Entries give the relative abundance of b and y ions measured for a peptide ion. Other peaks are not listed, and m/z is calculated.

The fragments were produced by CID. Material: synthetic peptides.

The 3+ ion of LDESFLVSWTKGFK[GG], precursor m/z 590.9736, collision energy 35
204.616 | 1 (y2++)
229.118 | 25 (b2)
261.156 | 24 (y1)
347.698 | 3 (y5++)
358.161 | 7 (b3)
408.224 | 4 (y2)
440.737 | 14 (y6++)
445.193 | 6 (b4)
465.246 | 12 (y3)
484.253 | 38 (y7++)
533.788 | 23 (y8++)
663.864 | 17 (y10++)
682.348 | 2 (b12++)
694.388 | 25 (y5)
705.345 | 12 (b6)
707.380 | 41 (y11++)
755.882 | 3 (b13++)
771.901 | 100 (y12++)
804.414 | 12 (b7)
829.415 | 42 (y13++)
880.468 | 11 (y6)
891.446 | 4 (b8)
967.500 | 18 (y7)
1066.568 | 3 (y8)

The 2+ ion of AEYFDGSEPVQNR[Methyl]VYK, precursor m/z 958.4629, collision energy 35
310.176 | 3 (y2)
364.150 | 5 (b3)
409.245 | 2 (y3)
509.296 | 9 (y8++)
511.219 | 1 (b4)
579.361 | 4 (y4)
617.333 | 2 (y10++)
626.246 | 8 (b5)
645.844 | 49 (y11++)
683.267 | 2 (b6)
693.404 | 11 (y5)
703.357 | 7 (y12++)
754.344 | 1 (b13++)
770.299 | 2 (b7)
776.891 | 12 (y13++)
803.878 | 5 (b14++)
821.463 | 17 (y6)
858.423 | 41 (y14++)
885.410 | 3 (b15++)
899.342 | 10 (b8)
920.531 | 3 (y7)
922.944 | 1 (y15++)
1017.584 | 100 (y8)
1095.463 | 3 (b10)
1146.627 | 15 (y9)
1223.521 | 2 (b11)
1233.659 | 8 (y10)
1290.680 | 53 (y11)
1337.564 | 1 (b12)
1405.707 | 13 (y12)
1507.681 | 3 (b13)
1552.775 | 3 (y13)
1606.750 | 8 (b14)
1769.813 | 2 (b15)

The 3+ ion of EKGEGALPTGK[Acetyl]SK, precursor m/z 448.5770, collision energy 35
315.166 | 1 (b3)
330.190 | 100 (y6++)
343.179 | 38 (b7++)
386.732 | 4 (y7++)
391.706 | 2 (b8++)
442.230 | 3 (b9++)
461.272 | 3 (y4)
555.793 | 1 (b11++)
562.320 | 2 (y5)
572.267 | 14 (b6)
607.841 | 3 (y12++)
659.372 | 36 (y6)
685.352 | 41 (b7)

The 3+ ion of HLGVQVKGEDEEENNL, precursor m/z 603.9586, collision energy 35
246.145 | 2 (y2)
251.150 | 1 (b2)
360.188 | 2 (y3)
381.735 | 5 (b7++)
407.240 | 1 (b4)
474.767 | 12 (b9++)
489.230 | 2 (y4)
532.280 | 5 (b10++)
535.299 | 2 (b5)
588.754 | 2 (y10++)
618.273 | 1 (y5)
634.367 | 7 (b6)
661.323 | 17 (b12++)
725.844 | 18 (b13++)
747.316 | 1 (y6)
782.866 | 30 (b14++)
839.887 | 100 (b15++)

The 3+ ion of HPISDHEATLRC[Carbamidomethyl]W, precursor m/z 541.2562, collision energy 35
205.097 | 2 (y1)
235.119 | 12 (b2)
275.635 | 1 (b5++)
344.164 | 19 (b6++)
348.203 | 1 (b3)
365.128 | 5 (y2)
368.184 | 2 (y5++)
408.685 | 44 (b7++)
435.235 | 20 (b4)
444.204 | 25 (b8++)
468.224 | 4 (y7++)
494.728 | 10 (b9++)
521.229 | 16 (y3)
550.262 | 10 (b5)
551.270 | 4 (b10++)
629.320 | 7 (b11++)
634.313 | 19 (y4)
637.783 | 13 (y10++)
687.321 | 12 (b6)
694.325 | 29 (y11++)
709.336 | 9 (b12++)
735.361 | 49 (y5)
742.851 | 100 (y12++)
806.398 | 59 (y6)
935.440 | 17 (y7)
1072.499 | 2 (y8)

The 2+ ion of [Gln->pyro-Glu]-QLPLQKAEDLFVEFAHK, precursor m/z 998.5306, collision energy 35
284.172 | 2 (y2)
322.176 | 8 (b3)
355.209 | 4 (y3)
435.260 | 4 (b4)
502.277 | 20 (y4)
503.764 | 8 (b9++)
560.306 | 1 (b10++)
563.319 | 5 (b5)
617.809 | 1 (y10++)
631.320 | 20 (y5)
633.840 | 4 (b11++)
653.327 | 2 (y11++)
683.374 | 5 (b12++)
691.414 | 4 (b6)
717.375 | 10 (y12++)
730.388 | 23 (y6)
747.896 | 5 (b13++)
762.451 | 21 (b7)
781.404 | 6 (y13++)
821.430 | 2 (b14++)
837.946 | 1 (y14++)
856.948 | 3 (b15++)
877.457 | 55 (y7)
886.473 | 100 (y15++)
891.493 | 18 (b8)
925.478 | 34 (b16++)
990.541 | 39 (y8)
1006.520 | 21 (b9)
1105.568 | 30 (y9)
1119.604 | 9 (b10)
1234.610 | 40 (y10)
1266.673 | 7 (b11)
1305.647 | 92 (y11)
1365.741 | 8 (b12)
1433.742 | 32 (y12)
1494.784 | 9 (b13)
1561.801 | 2 (y13)
1641.852 | 4 (b14)
1712.889 | 11 (b15)

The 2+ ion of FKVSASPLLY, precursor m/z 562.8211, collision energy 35
182.081 | 21 (y1)
267.158 | 2 (b5++)
276.171 | 16 (b2)
295.165 | 18 (y2)
359.200 | 2 (b7++)
375.239 | 5 (b3)
408.249 | 1 (y3)
415.742 | 23 (b8++)
462.271 | 9 (b4)
472.284 | 34 (b9++)
489.287 | 12 (y9++)
505.302 | 48 (y4)
533.308 | 38 (b5)
592.334 | 28 (y5)
620.340 | 30 (b6)
663.371 | 7 (y6)
717.393 | 1 (b7)
750.403 | 6 (y7)
830.477 | 49 (b8)
849.472 | 25 (y8)
943.561 | 100 (b9)
977.567 | 3 (y9)

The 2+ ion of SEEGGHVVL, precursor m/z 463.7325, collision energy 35
132.102 | 4 (y1)
217.082 | 61 (b2)
231.170 | 9 (y2)
330.239 | 1 (y3)
346.124 | 17 (b3)
348.651 | 8 (b7++)
355.695 | 6 (y7++)
398.185 | 72 (b8++)
403.146 | 2 (b4)
420.217 | 3 (y8++)
524.319 | 4 (y5)
581.341 | 38 (y6)
597.226 | 4 (b6)
696.295 | 21 (b7)
710.383 | 100 (y7)
795.363 | 80 (b8)

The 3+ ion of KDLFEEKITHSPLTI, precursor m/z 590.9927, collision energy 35
233.150 | 10 (y2)
244.129 | 1 (b2)
357.213 | 1 (b3)
381.687 | 1 (b6++)
441.258 | 1 (y8++)
443.286 | 6 (y4)
502.277 | 4 (b8++)
504.282 | 4 (b4)
505.306 | 4 (y9++)
530.318 | 7 (y5)
552.800 | 4 (b9++)
569.827 | 16 (y10++)
621.330 | 7 (b10++)
633.324 | 9 (b5)
634.348 | 3 (y11++)
664.846 | 13 (b11++)
667.377 | 2 (y6)
707.882 | 2 (y12++)
713.372 | 4 (b12++)
762.367 | 15 (b6)
764.424 | 10 (y13++)
768.425 | 4 (y7)
769.914 | 43 (b13++)
820.438 | 100 (b14++)
821.938 | 34 (y14++)
881.509 | 2 (y8)
890.462 | 2 (b7)

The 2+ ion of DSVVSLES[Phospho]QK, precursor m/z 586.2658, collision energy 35
203.066 | 2 (b2)
275.171 | 5 (y2)
302.135 | 34 (b3)
386.168 | 2 (y6++)
401.203 | 52 (b4)
435.702 | 4 (y7++)
442.170 | 41 (y3)
485.236 | 18 (y8++)
488.235 | 15 (b5)
528.752 | 31 (y9++)
571.212 | 23 (y4)
601.319 | 7 (b6)
684.296 | 24 (y5)
730.362 | 25 (b7)
771.328 | 100 (y6)
870.397 | 60 (y7)
897.360 | 6 (b8)
969.465 | 6 (y8)
1025.419 | 7 (b9)

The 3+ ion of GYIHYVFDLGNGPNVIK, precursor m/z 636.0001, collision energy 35
260.197 | 24 (y2)
285.684 | 3 (y5++)
314.195 | 2 (y6++)
359.265 | 3 (y3)
367.187 | 1 (b6++)
371.216 | 11 (y7++)
399.727 | 5 (y8++)
440.721 | 3 (b7++)
456.269 | 17 (y9++)
471.235 | 3 (b4)
473.308 | 2 (y4)
498.235 | 11 (b8++)
513.783 | 4 (y10++)
554.777 | 51 (b9++)
570.361 | 36 (y5)
583.287 | 25 (b10++)
587.317 | 10 (y11++)
627.382 | 45 (y6)
668.820 | 16 (b12++)
717.346 | 2 (b13++)
718.383 | 2 (y13++)
733.367 | 15 (b6)
741.425 | 45 (y7)
774.367 | 4 (b14++)
786.912 | 1 (y14++)
798.447 | 60 (y8)
823.902 | 100 (b15++)
843.454 | 2 (y15++)
880.435 | 85 (b7)
911.531 | 6 (y9)
995.462 | 33 (b8)
1026.558 | 3 (y10)
1108.546 | 11 (b9)
1165.568 | 7 (b10)

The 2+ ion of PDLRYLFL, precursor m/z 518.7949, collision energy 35
213.087 | 10 (b2)
279.170 | 50 (y2)
323.171 | 2 (b5++)
326.171 | 2 (b3)
379.713 | 26 (b6++)
453.248 | 100 (b7++)
482.272 | 13 (b4)
555.318 | 2 (y4)
645.336 | 9 (b5)
711.419 | 6 (y5)
758.420 | 90 (b6)
824.503 | 13 (y6)
905.488 | 39 (b7)
939.530 | 7 (y7)